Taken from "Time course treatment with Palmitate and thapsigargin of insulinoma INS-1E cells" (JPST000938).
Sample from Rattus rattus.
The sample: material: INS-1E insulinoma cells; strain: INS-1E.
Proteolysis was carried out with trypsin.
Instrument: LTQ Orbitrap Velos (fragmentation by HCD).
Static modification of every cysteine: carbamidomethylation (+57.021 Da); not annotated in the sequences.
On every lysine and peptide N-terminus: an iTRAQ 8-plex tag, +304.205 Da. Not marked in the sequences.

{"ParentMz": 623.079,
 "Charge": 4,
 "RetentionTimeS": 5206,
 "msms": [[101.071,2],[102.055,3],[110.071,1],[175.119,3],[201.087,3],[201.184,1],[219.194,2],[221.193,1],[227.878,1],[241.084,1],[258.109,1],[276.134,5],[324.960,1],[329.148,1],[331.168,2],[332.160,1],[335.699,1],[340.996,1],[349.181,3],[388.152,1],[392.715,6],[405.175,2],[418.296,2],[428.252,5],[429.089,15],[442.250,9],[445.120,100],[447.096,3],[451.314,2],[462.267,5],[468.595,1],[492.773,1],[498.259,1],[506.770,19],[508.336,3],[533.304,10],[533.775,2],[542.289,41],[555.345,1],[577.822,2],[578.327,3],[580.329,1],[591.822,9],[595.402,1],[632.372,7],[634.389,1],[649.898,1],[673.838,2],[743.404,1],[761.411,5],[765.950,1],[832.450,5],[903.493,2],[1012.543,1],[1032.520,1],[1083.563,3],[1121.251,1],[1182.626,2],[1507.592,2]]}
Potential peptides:
#1 LHDNVEAVFQEAAEVALSSR (confidence 99%)
Modifications: only the fixed ones; Formula: C101[13C]7H173N30[15N]O36; Calculated mass: 2488.2865 Da; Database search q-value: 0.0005
Peak identities: 542.29 is b(7)++, 506.77 is b(6)++, 533.30 is y(5), 591.82 is b(8)++, 442.25 is b(5)++, 632.37 is y(6), 392.72 is b(4)++, 462.27 is y(4), 832.45 is y(8), 761.41 is y(7), 276.13 is int FQ, 349.18 is y(3), 1083.56 is b(7), 102.06 is immonium E, 201.09 is int EA, 175.12 is y(1), 903.49 is y(9), 1182.63 is b(8), 101.07 is immonium Q, 533.78 is b(7)-NH3++, 405.18 is int FQE, 331.17 is y(3)-H2O, 418.30 is b(1), 498.26 is b(6)-NH3++, 258.11 is int QE, 1012.54 is b(6), 335.70 is b(3)++, 110.07 is immonium H, 329.15 is int DNV, 332.16 is y(3)-NH3, 555.35 is b(2), 1032.52 is y(10), 743.40 is y(7)-H2O